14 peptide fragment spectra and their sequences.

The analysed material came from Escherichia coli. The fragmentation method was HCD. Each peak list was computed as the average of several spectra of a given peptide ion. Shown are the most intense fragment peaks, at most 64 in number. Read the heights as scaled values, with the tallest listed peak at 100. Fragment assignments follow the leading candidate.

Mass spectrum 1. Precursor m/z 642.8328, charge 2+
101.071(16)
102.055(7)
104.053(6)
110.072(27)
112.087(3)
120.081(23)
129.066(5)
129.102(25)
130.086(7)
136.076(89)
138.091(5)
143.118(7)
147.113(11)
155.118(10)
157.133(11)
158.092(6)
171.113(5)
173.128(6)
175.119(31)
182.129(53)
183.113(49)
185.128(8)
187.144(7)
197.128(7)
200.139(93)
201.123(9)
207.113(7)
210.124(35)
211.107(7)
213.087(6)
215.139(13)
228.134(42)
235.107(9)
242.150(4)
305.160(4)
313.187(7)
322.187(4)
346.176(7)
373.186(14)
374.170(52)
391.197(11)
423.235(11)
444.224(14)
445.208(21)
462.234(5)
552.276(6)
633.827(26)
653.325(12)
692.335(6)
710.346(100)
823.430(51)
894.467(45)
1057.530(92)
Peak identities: 101.071 is a1, 102.055 is imm E, 112.087 is imm R-NH3, 120.081 is imm F, 136.076 is imm Y, 143.118 is int(LG-CO), 157.133 is int(AL-CO), 158.092 is y1-NH3, 171.113 is int(LG), 175.119 is y1, 185.128 is int(AL), 200.139 is a2, 207.113 is int(YA-CO), 210.124 is b2-H2O, 211.107 is b2-NH3, 228.134 is b2, 235.107 is int(YA), 242.150 is int(ALG), 305.160 is y2-NH3, 322.187 is y2, 373.186 is b3-H2O, 374.170 is b3-NH3, 391.197 is b3, 423.235 is y3, 444.224 is b4-H2O, 445.208 is b4-NH3, 462.234 is b4, 552.276 is y4, 633.827 is prec-H2O++, 653.325 is y5, 692.335 is y6-H2O, 710.346 is y6, 823.430 is y7, 894.467 is y8, 1057.530 is y9
Plausible peptides: {"QVYALGTETFR": 0.99}
Elemental formula: C58H89N15O18
Theoretical neutral mass: 1283.6510 Da
Order not fixed by the main ion series: Q1-V2

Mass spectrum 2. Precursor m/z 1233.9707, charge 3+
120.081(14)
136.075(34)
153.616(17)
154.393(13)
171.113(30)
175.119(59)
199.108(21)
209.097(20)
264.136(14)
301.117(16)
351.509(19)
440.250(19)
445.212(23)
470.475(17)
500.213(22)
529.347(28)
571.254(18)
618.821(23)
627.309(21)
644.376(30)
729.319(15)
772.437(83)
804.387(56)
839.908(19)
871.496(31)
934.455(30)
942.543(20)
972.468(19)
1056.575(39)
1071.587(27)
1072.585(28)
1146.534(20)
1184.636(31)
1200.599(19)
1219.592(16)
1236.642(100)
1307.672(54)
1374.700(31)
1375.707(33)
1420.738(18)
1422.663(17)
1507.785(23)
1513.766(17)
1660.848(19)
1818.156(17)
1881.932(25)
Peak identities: 120.081 is imm F, 136.075 is imm Y, 175.119 is y1, 264.136 is a2, 440.250 is int(PQLT), 500.213 is b5-NH3, 529.347 is y4, 571.254 is b6-NH3, 644.376 is y5, 729.319 is b8-NH3, 772.437 is y7, 871.496 is y8, 942.543 is y9, 1056.575 is y10, 1071.587 is b11, 1072.585 is b11 iso1, 1184.636 is y11, 1513.766 is y14, 1660.848 is y15
Plausible peptides: {"QYGPAASAVILPQLTSQNVTFDN(+0.98)VQNAVGADLQIR": 0.90}
Elemental formula: C162H259N45O54
Theoretical neutral mass: 3698.8904 Da
Order not fixed by the main ion series: Q1-L11, P12-T20, D22-V24, G29-A30, L32-I34

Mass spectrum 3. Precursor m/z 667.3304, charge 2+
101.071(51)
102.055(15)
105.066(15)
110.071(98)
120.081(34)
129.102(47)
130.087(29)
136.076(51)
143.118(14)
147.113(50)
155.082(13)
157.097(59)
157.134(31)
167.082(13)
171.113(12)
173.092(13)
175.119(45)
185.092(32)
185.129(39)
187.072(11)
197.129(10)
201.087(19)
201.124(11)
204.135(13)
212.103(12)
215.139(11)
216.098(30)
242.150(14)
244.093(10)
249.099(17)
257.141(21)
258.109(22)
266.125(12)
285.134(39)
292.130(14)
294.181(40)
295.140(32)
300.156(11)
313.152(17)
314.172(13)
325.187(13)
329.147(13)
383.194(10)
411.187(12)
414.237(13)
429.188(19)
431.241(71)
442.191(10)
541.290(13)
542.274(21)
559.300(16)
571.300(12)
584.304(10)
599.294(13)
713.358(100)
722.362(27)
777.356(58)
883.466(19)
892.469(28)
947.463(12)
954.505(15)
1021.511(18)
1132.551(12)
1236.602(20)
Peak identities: 101.071 is imm Q, 102.055 is imm E, 110.071 is imm H, 120.081 is imm F, 129.102 is y1-H2O, 130.087 is y1-NH3, 136.076 is imm Y, 143.118 is int(GL-CO), 147.113 is y1, 157.097 is a2, 167.082 is b2-H2O, 171.113 is int(GL), 185.092 is b2, 187.072 is int(EG), 216.098 is int(SQ), 257.141 is int(HF-CO), 258.109 is int(QE), 266.125 is int(QH), 285.134 is int(HF), 292.130 is int(YQ), 294.181 is y2, 295.140 is b3-H2O, 300.156 is int(EGL), 313.152 is b3, 429.188 is int(YQH), 431.241 is y3, 442.191 is b4, 541.290 is y4-H2O, 542.274 is y4-NH3, 559.300 is y4, 722.362 is y5, 892.469 is y7, 1021.511 is y8, 1132.551 is y9-NH3, 1236.602 is y10
Plausible peptides: {"PSQEGLYQHFK": 0.99}
Elemental formula: C61H88N16O18
Theoretical neutral mass: 1332.6463 Da
Order not fixed by the main ion series: G5-L6

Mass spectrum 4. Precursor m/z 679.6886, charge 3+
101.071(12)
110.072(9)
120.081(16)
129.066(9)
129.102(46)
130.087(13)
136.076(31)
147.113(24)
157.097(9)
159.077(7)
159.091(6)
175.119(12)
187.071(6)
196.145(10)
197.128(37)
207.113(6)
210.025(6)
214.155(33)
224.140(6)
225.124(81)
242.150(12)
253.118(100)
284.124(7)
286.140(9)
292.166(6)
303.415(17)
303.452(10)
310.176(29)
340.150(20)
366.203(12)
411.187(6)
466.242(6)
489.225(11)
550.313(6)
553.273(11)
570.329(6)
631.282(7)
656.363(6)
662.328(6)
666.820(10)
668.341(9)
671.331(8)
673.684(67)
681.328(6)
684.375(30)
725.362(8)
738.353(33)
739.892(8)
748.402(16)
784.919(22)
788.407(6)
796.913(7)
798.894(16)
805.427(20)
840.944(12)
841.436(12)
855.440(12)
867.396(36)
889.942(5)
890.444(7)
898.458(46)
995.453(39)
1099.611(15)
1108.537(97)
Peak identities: 101.071 is a1, 120.081 is imm F, 129.102 is y1-H2O, 130.087 is y1-NH3, 136.076 is imm Y, 147.113 is y1, 159.077 is int(DA-CO), 187.071 is int(DA), 214.155 is a2, 224.140 is b2-H2O, 225.124 is b2-NH3, 242.150 is b2, 292.166 is y2-H2O, 310.176 is y2, 340.150 is b3-NH3, 411.187 is b4-NH3, 570.329 is y4, 673.684 is prec-H2O+++, 684.375 is y12++, 739.892 is y13-NH3++, 748.402 is y13++, 796.913 is y14-NH3++, 798.894 is b15-H2O++, 805.427 is y14++, 840.944 is y15++, 841.436 is y15++ iso1, 855.440 is b16-H2O++, 889.942 is y16-NH3++, 890.444 is y16-NH3++ iso1, 898.458 is y16++
Plausible peptides: {"QIDANQGGNQRITAFIYK": 0.90}
Elemental formula: C89H141N27O28
Theoretical neutral mass: 2036.0439 Da
Order not fixed by the main ion series: Q1-I2, G7-A14, F15-I16

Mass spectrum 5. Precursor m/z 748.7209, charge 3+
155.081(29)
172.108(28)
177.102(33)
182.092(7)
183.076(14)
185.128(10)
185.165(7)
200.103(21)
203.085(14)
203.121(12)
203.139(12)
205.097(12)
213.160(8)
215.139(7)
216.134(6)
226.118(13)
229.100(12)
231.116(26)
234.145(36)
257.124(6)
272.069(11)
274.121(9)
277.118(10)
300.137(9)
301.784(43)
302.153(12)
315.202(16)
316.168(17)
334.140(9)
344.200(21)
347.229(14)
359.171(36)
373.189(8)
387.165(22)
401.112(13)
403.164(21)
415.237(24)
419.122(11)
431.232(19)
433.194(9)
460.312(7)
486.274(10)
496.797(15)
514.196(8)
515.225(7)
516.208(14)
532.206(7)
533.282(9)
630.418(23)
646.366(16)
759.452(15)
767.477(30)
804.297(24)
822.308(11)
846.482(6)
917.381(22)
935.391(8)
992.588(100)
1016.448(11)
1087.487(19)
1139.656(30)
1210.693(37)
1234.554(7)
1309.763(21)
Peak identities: 172.108 is a2, 177.102 is int(GF-CO), 182.092 is b2-H2O, 183.076 is b2-NH3, 185.165 is int(IV-CO), 200.103 is b2, 205.097 is int(GF), 213.160 is int(IV), 216.134 is y2-H2O, 226.118 is int(PQ), 234.145 is y2, 257.124 is b3, 277.118 is int(FE), 316.168 is int(AFP), 334.140 is int(GFE), 347.229 is y3, 373.189 is int(FPQ), 387.165 is b4-NH3, 401.112 is int(EC(+57.02)E-H2O), 403.164 is int(C(+57.02)EI), 415.237 is int(VAFP), 419.122 is int(EC(+57.02)E), 460.312 is y4, 496.797 is y9++, 515.225 is b5-H2O, 516.208 is b5-NH3, 532.206 is int(EC(+57.02)EI), 533.282 is int(PQHGL), 630.418 is y6, 646.366 is int(PQHGLL), 767.477 is y7, 804.297 is b7-H2O, 822.308 is b7, 917.381 is b8-H2O, 935.391 is b8, 992.588 is y9, 1016.448 is b9-H2O, 1087.487 is b10-H2O, 1139.656 is y10, 1210.693 is y11, 1234.554 is b11-H2O, 1309.763 is y12
Plausible peptides: {"QAGFEC(+57.02)EIVAFPQHGLLLSK": 0.99}
Elemental formula: C102H158N26O29S
Theoretical neutral mass: 2243.1409 Da
Order not fixed by the main ion series: Q1-A2, F4-E7, P12-Q13, G15-L16, S19-K20

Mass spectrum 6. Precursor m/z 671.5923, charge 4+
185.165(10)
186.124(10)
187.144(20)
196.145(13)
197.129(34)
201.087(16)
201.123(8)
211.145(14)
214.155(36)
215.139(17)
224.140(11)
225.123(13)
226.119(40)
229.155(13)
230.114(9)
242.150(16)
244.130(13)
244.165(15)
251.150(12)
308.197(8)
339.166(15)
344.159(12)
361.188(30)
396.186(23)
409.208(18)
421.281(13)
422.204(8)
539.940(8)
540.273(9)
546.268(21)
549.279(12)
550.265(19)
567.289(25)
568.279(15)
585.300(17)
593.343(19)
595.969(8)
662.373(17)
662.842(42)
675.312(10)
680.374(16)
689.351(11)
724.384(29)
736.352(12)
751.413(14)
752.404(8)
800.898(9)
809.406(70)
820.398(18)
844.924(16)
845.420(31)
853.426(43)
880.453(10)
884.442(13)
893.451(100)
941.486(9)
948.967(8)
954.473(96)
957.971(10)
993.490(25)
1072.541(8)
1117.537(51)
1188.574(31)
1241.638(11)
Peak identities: 187.144 is int(TI-CO), 197.129 is int(TI-H2O), 201.087 is int(AE), 214.155 is a2, 215.139 is int(TI), 224.140 is b2-H2O, 225.123 is b2-NH3, 230.114 is int(GAT), 242.150 is b2, 244.130 is y2-H2O, 339.166 is b3-NH3, 344.159 is int(NGAT), 396.186 is b4-NH3, 409.208 is y3, 539.940 is y13+++, 540.273 is y13+++ iso1, 546.268 is y4, 567.289 is b6-H2O, 568.279 is b6-NH3, 585.300 is b6, 595.969 is y15+++, 675.312 is y5, 680.374 is b7-H2O, 751.413 is b8-H2O, 752.404 is b8-H2O iso1, 800.898 is y13-NH3++, 809.406 is y13++, 844.924 is y14++, 845.420 is y7, 880.453 is b9-H2O, 884.442 is y15-H2O++, 893.451 is y15++, 948.967 is y16-H2O++, 957.971 is y16++, 993.490 is y17++
Plausible peptides: {"QLNGATIAEPAPYRDIQGLEHFDK": 0.90}
Elemental formula: C119H183N33O38
Theoretical neutral mass: 2682.3402 Da
Order not fixed by the main ion series: Q1-L2, N3-T6, P12-Q17, G18-L19, F22-K24

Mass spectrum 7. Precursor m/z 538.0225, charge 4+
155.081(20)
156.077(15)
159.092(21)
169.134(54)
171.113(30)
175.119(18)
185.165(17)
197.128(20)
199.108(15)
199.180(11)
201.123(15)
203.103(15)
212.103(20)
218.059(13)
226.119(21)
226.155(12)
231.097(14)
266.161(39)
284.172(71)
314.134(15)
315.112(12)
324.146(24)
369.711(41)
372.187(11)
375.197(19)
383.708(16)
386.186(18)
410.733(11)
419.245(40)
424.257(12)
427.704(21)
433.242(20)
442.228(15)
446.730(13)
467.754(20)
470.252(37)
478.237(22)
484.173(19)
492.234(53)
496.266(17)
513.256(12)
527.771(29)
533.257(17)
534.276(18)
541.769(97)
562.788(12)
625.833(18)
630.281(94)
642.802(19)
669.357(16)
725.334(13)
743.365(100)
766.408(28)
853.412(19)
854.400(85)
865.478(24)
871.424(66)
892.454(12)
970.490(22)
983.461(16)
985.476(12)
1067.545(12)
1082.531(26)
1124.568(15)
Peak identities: 155.081 is int(GP), 159.092 is imm W, 169.134 is int(PV-CO), 171.113 is a2, 197.128 is int(PV), 199.108 is b2, 212.103 is int(PN), 218.059 is int(C(+57.02)G), 226.155 is int(KP), 266.161 is y2-H2O, 284.172 is y2, 314.134 is b3, 315.112 is int(C(+57.02)GP), 324.146 is int(WH), 372.187 is y5++, 375.197 is b7-NH3++, 383.708 is b7++, 424.257 is int(PNLV), 427.704 is y6-NH3++, 433.242 is b8++, 442.228 is b4, 470.252 is y3, 484.173 is int(C(+57.02)WH), 513.256 is b9++, 533.257 is b10-NH3++, 534.276 is y8++, 541.769 is b10++, 562.788 is y9++, 630.281 is y4, 642.802 is y10++, 743.365 is y5, 766.408 is b7, 865.478 is b8, 871.424 is y6, 970.490 is y7, 1067.545 is y8, 1082.531 is b10, 1124.568 is y9
Plausible peptides: {"PTDKPNLVC(+57.02)GPVQIC(+57.02)WHK": 0.99}
Elemental formula: C95H149N27O26S2
Theoretical neutral mass: 2148.0609 Da
Order not fixed by the main ion series: P1-T2, P5-L7, H17-K18

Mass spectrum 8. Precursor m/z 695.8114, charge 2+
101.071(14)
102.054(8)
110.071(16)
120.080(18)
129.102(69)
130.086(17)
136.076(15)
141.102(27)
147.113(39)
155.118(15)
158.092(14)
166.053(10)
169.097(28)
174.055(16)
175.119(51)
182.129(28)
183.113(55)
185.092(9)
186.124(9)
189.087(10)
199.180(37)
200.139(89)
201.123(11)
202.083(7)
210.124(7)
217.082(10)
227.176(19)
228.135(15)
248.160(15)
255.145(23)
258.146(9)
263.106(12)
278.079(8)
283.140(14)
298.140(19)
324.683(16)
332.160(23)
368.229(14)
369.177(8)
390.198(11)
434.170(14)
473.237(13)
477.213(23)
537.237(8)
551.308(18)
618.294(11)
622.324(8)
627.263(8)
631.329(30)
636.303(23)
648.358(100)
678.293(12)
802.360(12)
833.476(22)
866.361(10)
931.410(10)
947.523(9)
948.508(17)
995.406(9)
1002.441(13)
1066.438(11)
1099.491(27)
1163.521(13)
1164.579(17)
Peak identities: 101.071 is a1, 102.054 is imm E, 129.102 is y1-H2O, 130.086 is y1-NH3, 147.113 is y1, 200.139 is a2, 210.124 is b2-H2O, 228.135 is b2, 258.146 is y2-H2O, 390.198 is y4, 473.237 is y5-CH4SO, 537.237 is y5, 802.360 is y8-CH4SO, 866.361 is y8, 931.410 is y9-CH4SO, 995.406 is y9, 1002.441 is y10-CH4SO, 1066.438 is y10, 1099.491 is y11-CH4SO
Plausible peptides: {"QVPAEAEEM(+15.99)GGEK": 0.99}
Elemental formula: C56H91N15O24S
Theoretical neutral mass: 1389.6082 Da
Order not fixed by the main ion series: Q1-V2, A6-E8, G10-E12

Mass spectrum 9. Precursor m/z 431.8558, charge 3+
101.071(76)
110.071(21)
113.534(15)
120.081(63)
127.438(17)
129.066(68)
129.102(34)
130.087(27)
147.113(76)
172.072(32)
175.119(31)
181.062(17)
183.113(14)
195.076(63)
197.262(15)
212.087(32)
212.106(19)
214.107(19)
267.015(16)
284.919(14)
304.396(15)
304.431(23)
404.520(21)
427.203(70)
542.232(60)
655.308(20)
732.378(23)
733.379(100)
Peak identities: 101.071 is a1, 110.071 is imm H, 120.081 is imm F, 175.119 is y1, 212.106 is b2-CH4SO, 214.107 is y3++, 427.203 is y3, 542.232 is y4, 655.308 is y5
Plausible peptides: {"QM(+15.99)DTFIDHDR": 0.90}
Elemental formula: C53H80N16O20S
Theoretical neutral mass: 1292.5456 Da
Order not fixed by the main ion series: Q1-F5, H8-D9

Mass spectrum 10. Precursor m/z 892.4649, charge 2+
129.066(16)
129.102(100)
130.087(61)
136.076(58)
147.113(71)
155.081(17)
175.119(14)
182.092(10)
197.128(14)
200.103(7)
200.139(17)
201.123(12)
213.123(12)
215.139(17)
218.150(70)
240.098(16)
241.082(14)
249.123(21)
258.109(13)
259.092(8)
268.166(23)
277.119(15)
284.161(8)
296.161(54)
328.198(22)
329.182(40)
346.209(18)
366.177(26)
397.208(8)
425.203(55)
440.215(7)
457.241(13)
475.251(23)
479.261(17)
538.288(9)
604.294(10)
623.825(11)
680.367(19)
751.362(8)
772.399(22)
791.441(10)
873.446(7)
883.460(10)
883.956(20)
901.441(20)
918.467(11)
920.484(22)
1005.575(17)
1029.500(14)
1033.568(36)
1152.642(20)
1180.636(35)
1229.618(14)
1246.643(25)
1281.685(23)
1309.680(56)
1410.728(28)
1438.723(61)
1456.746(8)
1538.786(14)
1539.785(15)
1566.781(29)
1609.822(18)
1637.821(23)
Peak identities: 129.102 is y1-H2O, 130.087 is y1-NH3, 147.113 is y1, 155.081 is a2, 200.103 is int(QA), 200.139 is y2-H2O, 201.123 is y2-NH3, 218.150 is y2, 240.098 is int(EQ-H2O), 241.082 is int(EE-H2O), 249.123 is int(FE-CO), 258.109 is int(EQ), 259.092 is int(EE), 268.166 is a3, 277.119 is int(FE), 296.161 is b3, 328.198 is y3-H2O, 329.182 is y3-NH3, 346.209 is y3, 397.208 is a4, 425.203 is b4, 457.241 is y4-H2O, 475.251 is y4, 538.288 is b5, 604.294 is y5, 623.825 is y10++, 680.367 is y11++, 751.362 is y6, 772.399 is int(PRELFE), 791.441 is b7, 883.460 is prec-H2O++, 883.956 is prec-NH3++, 920.484 is b8, 1005.575 is a9, 1033.568 is b9, 1152.642 is a10, 1180.636 is b10, 1229.618 is y10-NH3, 1246.643 is y10, 1281.685 is a11, 1309.680 is b11, 1410.728 is a12, 1438.723 is b12, 1538.786 is a13, 1539.785 is a13 iso1, 1566.781 is b13, 1609.822 is a14, 1637.821 is b14
Plausible peptides: {"Q(-17.03)ALELPRELFEEQAK": 0.99}
Elemental formula: C80H126N20O26
Theoretical neutral mass: 1782.9152 Da
Order not fixed by the main ion series: Q1-L3, P6-R7

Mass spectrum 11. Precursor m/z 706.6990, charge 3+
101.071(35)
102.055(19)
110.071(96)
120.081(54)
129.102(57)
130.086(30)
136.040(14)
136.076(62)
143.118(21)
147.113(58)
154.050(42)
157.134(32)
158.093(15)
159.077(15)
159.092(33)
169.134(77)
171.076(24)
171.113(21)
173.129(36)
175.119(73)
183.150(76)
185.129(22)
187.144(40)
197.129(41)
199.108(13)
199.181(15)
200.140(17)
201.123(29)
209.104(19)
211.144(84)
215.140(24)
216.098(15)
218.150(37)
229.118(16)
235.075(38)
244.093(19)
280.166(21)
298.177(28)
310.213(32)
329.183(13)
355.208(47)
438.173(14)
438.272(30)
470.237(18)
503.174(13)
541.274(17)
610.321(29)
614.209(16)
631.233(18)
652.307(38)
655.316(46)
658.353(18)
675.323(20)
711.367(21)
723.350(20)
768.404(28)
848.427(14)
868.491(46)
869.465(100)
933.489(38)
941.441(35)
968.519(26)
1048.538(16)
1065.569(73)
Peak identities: 101.071 is imm Q, 110.071 is imm H, 129.102 is y1-H2O, 130.086 is y1-NH3, 147.113 is y1, 169.134 is int(PV-CO), 183.150 is a2, 187.144 is int(TI-CO), 197.129 is int(PV), 200.140 is y2-H2O, 201.123 is y2-NH3, 209.104 is int(HA), 211.144 is b2, 215.140 is int(TI), 216.098 is int(TN), 218.150 is y2, 229.118 is int(DL), 280.166 is int(PVT-H2O), 298.177 is int(PVT), 310.213 is b3, 329.183 is int(TIN), 355.208 is y3, 438.173 is int(NADH), 438.272 is b4, 470.237 is y4, 541.274 is y5, 610.321 is b6, 655.316 is y6, 711.367 is b7, 768.404 is y7, 968.519 is y9, 1048.538 is y10-NH3, 1065.569 is y10
Plausible peptides: {"PLVQGDTNDLPVTINADHAK": 0.99}
Elemental formula: C91H148N26O32
Theoretical neutral mass: 2117.0753 Da
Order not fixed by the main ion series: P1-L2, G5-D6, N8-L10, V12-T13

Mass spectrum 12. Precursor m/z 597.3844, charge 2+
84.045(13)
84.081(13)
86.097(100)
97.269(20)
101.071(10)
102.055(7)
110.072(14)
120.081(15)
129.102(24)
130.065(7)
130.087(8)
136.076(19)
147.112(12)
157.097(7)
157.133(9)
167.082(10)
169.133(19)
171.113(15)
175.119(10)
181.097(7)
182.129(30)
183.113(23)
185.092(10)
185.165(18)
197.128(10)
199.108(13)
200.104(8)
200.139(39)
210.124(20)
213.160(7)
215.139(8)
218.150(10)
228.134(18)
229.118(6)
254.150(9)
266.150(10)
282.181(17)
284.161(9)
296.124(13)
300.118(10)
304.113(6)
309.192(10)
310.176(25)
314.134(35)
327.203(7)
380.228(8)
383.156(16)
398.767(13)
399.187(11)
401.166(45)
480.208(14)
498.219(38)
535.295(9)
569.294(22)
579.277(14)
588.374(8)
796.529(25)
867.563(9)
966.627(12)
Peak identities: 84.045 is imm Q-NH3, 84.081 is imm K-NH3, 86.097 is imm L/I, 101.071 is a1, 129.102 is y1-H2O, 130.087 is y1-NH3, 147.112 is y1, 200.139 is a2, 210.124 is b2-H2O, 218.150 is y2, 228.134 is b2, 282.181 is int(PAL), 309.192 is b3-H2O, 310.176 is b3-NH3, 327.203 is b3, 380.228 is b4-H2O, 398.767 is y8++, 588.374 is prec-H2O++, 796.529 is y8, 867.563 is y9, 966.627 is y10
Plausible peptides: {"QVVAPALLALAK": 0.90}
Elemental formula: C56H100N14O14
Theoretical neutral mass: 1192.7543 Da
Order not fixed by the main ion series: Q1-V2, P5-L10

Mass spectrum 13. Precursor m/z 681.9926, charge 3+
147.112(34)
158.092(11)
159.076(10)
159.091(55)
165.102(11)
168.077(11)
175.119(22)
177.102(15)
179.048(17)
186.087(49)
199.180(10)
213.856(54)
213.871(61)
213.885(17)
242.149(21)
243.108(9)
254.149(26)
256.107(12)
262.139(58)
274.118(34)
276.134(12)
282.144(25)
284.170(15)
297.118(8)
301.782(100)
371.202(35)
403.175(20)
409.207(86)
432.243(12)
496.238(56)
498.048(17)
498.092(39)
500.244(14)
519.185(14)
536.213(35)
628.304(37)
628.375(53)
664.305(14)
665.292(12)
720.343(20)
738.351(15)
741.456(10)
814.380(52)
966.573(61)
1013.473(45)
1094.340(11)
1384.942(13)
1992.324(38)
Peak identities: 147.112 is y1, 158.092 is a2, 159.091 is imm W, 168.077 is b2-H2O, 177.102 is y3-H2O++, 186.087 is b2, 243.108 is int(GQG), 282.144 is b3-NH3, 284.170 is y2, 371.202 is y3, 500.244 is y4, 628.304 is y5, 738.351 is b8-H2O, 814.380 is y6, 1013.473 is y8
Plausible peptides: {"QGIQGQGSFQAQWQESHK": 0.90}
Elemental formula: C88H130N28O29
Theoretical neutral mass: 2042.9559 Da
Order not fixed by the main ion series: Q1-G2, I3-Q10, A11-Q12

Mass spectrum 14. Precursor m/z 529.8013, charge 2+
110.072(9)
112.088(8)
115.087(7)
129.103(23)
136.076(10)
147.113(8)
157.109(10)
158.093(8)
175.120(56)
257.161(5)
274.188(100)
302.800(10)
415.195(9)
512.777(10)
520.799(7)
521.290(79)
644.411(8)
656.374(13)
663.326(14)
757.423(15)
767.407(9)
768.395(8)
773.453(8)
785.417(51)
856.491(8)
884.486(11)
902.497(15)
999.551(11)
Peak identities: 112.088 is imm R-NH3, 157.109 is y1-H2O, 158.093 is y1-NH3, 175.120 is y1, 257.161 is y2-NH3, 274.188 is y2, 415.195 is b3, 520.799 is prec-H2O++, 521.290 is prec-NH3++, 644.411 is y5, 656.374 is b5, 757.423 is a6, 767.407 is b6-H2O, 768.395 is b6-NH3, 773.453 is y6, 785.417 is b6, 856.491 is a7, 884.486 is b7, 902.497 is y7
Plausible peptides: {"REEIKEVR": 0.99}
Elemental formula: C44H79N15O15
Theoretical neutral mass: 1057.5880 Da
Order not fixed by the main ion series: I4-K5